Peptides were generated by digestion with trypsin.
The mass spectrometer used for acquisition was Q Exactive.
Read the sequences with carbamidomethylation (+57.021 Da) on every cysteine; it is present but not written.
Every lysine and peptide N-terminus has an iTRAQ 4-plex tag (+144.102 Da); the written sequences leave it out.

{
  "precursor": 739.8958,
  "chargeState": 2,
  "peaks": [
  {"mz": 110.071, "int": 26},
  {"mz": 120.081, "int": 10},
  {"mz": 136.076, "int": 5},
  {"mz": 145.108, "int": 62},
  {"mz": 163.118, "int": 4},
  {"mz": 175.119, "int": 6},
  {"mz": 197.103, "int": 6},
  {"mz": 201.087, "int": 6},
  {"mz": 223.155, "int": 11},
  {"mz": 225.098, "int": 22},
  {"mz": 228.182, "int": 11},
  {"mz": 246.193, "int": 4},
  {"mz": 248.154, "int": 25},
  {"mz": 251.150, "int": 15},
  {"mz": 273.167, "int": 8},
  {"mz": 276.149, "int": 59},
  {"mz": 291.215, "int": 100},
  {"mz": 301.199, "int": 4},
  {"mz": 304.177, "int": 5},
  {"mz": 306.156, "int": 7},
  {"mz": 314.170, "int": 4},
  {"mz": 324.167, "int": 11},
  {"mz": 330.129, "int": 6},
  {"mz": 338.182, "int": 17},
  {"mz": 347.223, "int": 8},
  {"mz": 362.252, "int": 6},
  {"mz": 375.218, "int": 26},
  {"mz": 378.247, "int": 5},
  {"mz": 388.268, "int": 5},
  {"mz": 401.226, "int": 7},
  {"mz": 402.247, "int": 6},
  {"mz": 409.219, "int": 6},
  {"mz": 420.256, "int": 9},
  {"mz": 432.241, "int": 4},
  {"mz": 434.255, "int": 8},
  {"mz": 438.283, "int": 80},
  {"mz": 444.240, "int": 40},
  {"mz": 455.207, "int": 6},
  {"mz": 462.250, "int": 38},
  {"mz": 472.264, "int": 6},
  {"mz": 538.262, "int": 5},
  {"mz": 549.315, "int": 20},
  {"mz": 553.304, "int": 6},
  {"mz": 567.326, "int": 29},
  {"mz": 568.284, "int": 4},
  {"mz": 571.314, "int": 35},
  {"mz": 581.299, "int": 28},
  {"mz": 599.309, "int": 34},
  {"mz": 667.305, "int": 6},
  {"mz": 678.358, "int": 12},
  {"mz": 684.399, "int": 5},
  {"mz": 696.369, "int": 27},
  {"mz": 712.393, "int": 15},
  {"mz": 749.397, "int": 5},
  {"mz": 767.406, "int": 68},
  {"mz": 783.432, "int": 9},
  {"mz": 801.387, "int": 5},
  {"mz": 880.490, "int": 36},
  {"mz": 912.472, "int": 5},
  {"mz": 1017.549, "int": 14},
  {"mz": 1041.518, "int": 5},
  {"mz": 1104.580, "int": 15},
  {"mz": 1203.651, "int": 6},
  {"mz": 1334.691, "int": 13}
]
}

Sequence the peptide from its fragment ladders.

Taking the precursor at m/z 739.8958 with its charge of 2+, we get a neutral mass of 1477.777 Da.

y ions in order from the C-terminus, measured from water plus a proton (19.018):
y1 291.215: +272.197 = K(+144.10)
y2 438.283: +147.068 = F
y3 567.326: +129.043 = E
y4 696.369: +129.043 = E
y5 767.406: +71.037 = A
y6 880.490: +113.084 = L/I
y7 1017.549: +137.059 = H
y8 1104.580: +87.031 = S
y9 1203.651: +99.071 = V
Last y ion to MH+: 275.13 = M with the terminal +144.10

b-ion ladder, read starting at the N-terminus, from a single proton (1.007):
b1 276.149: +275.142 = M with the terminal +144.10
b2 375.218: +99.069 = V
b3 462.250: +87.032 = S
b4 599.309: +137.059 = H
b5 712.393: +113.084 = L/I
b6 783.432: +71.039 = A
b7 912.472: +129.040 = E
b8 1041.518: +129.046 = E
Spacing between the final b ion and MH+ minus water: 419.26 = possibly F + K(+144.10) (order not shown)

Peptide matched to the spectrum: MVSHLAEEFK, computed mass 1477.784 Da. The ladders do not distinguish L from I.

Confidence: 0.99
Interpreted peaks:
m/z 110.071: imm(H)
m/z 120.081: imm(F)
m/z 145.108: whole tag
m/z 197.103: int. SH-28
m/z 201.087: int. AE
m/z 223.155: int. HL-28
m/z 225.098: int. SH
m/z 248.154: a1
m/z 251.150: int. HL
m/z 276.149: b1
m/z 291.215: y1
m/z 306.156: int. VSH-18
m/z 314.170: int. LAE
m/z 324.167: int. VSH
m/z 330.129: int. AEE
m/z 338.182: int. SHL
m/z 347.223: a2
m/z 375.218: b2
m/z 409.219: int. SHLA
m/z 434.255: a3
m/z 438.283: y2
m/z 444.240: b3-18
m/z 462.250: b3
m/z 549.315: y3-18
m/z 567.326: y3
m/z 571.314: a4
m/z 581.299: b4-18
m/z 599.309: b4
m/z 678.358: y4-18
m/z 684.399: a5
m/z 696.369: y4
m/z 712.393: b5
m/z 749.397: y5-18
m/z 767.406: y5
m/z 783.432: b6
m/z 880.490: y6
m/z 912.472: b7
m/z 1017.549: y7
m/z 1041.518: b8
m/z 1104.580: y8
m/z 1203.651: y9